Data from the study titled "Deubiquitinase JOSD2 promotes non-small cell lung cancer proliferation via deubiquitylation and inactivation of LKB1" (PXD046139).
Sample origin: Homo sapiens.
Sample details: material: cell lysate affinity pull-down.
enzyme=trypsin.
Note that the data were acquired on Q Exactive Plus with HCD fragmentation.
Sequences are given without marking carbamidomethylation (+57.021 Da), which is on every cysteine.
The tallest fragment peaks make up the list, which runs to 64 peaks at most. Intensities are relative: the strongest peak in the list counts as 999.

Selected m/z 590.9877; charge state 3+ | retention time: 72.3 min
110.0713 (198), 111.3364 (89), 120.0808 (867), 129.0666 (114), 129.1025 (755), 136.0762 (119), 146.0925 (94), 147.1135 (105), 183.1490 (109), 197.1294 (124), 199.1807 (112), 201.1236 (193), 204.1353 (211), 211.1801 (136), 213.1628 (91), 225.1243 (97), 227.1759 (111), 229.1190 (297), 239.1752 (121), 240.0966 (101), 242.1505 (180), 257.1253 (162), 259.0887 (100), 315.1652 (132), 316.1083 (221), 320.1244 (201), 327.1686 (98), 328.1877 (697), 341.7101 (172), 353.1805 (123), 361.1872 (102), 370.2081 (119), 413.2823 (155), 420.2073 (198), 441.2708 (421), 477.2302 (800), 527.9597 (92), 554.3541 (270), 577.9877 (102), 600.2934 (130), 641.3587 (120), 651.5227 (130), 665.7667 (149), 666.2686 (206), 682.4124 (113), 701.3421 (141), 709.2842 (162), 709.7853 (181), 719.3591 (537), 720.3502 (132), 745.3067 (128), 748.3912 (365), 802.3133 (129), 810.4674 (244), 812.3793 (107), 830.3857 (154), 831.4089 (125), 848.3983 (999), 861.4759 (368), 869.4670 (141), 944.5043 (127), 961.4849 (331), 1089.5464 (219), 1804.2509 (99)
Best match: IDVLLQQIEELGSEGK (prob. 99%)
Chemical formula: C77H131N19O28
Calculated mass: 1769.9411 Da
Precursor mass error: +0.1 ppm
Cleavages seen: 12 of 15
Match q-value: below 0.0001
Protein match: Luc7-like protein 3 (LUC7L3, O95232)
Position in protein: 136-151
Stretches of unproven order: I1-D2, E10-L11, S13-E14
Assigned peaks: y8 = 848.40, y5 = 477.23, y1-H2O = 129.10, b3 = 328.19, y7 = 719.36, b4 = 441.27, y9 = 961.48, b2 = 229.12, b5 = 554.35, b7 = 810.47, y10 = 1089.55, y2 = 204.14, y4 = 420.21, a2 = 201.12, internal LQ = 242.15, internal QQ = 257.13, y8-H2O = 830.39, y7-H2O = 701.34, y3-H2O = 315.17, y11-H2O²⁺ = 600.29, internal LQQ = 370.21, b6 = 682.41, internal LL-CO = 199.18, internal LL = 227.18, y1 = 147.11